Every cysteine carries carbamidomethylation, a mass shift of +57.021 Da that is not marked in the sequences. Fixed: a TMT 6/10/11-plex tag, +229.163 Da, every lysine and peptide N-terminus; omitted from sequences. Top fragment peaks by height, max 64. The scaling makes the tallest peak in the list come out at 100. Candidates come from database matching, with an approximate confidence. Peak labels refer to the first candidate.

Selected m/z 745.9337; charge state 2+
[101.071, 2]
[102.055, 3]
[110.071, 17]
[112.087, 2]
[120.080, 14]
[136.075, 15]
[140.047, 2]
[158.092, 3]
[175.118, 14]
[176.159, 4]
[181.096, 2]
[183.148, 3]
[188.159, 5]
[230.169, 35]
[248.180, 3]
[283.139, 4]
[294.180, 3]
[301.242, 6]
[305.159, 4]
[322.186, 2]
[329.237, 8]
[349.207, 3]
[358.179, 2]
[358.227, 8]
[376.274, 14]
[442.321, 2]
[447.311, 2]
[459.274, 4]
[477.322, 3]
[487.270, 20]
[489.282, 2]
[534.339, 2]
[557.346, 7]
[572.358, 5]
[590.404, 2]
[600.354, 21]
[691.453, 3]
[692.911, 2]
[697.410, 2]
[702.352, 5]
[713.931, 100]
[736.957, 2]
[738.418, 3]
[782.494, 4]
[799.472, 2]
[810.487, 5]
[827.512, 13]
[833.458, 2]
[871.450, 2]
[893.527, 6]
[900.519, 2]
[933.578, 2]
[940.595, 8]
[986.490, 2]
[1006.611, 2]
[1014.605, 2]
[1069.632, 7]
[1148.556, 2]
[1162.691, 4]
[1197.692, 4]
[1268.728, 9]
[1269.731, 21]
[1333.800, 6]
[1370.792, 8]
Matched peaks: 175.118 y1 +R | 322.186 y2 +F | 534.339 y4 +IV | 358.227 b1 +Q | 487.270 b2 +E | 600.354 b3 +I | 697.410 b4 +P | 810.487 b5 +I | 158.092 y1-NH3 | 305.159 y2-NH3 | 827.512 y7-CH4SO | 940.595 y8-CH4SO | 1069.632 y9-CH4SO | 893.527 b6-CH4SO | 1006.611 b7-CH4SO | 459.274 a2 | 572.358 a3 | 782.494 a5 | 713.931 precursor-CH4SO++ | 358.179 PIM[+15.9949] internal | 101.071 immonium Q | 102.055 immonium E | 112.087 immonium R-NH3 | 120.080 immonium F | 230.169 whole tag
Potential peptides:
  QEIPIM[+15.9949]IVFR (prob. 0.99)
Modifications: oxidation on M6
Calculated monoisotopic mass: 1489.8530 Da
Explained intensity: 60%
Cleavages seen: 8 of 9
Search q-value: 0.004
Protein match: DNA-directed RNA polymerase subunit beta (NEMVEDRAFT_v1g189883, A7SHD8)
Species: Nematostella vectensis
Residues the ladder does not order: I7-V8

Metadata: The origin of the sample is Nematostella vectensis. The protein sample was treated with trypsin for digestion. The mass spectrometer was Q Exactive.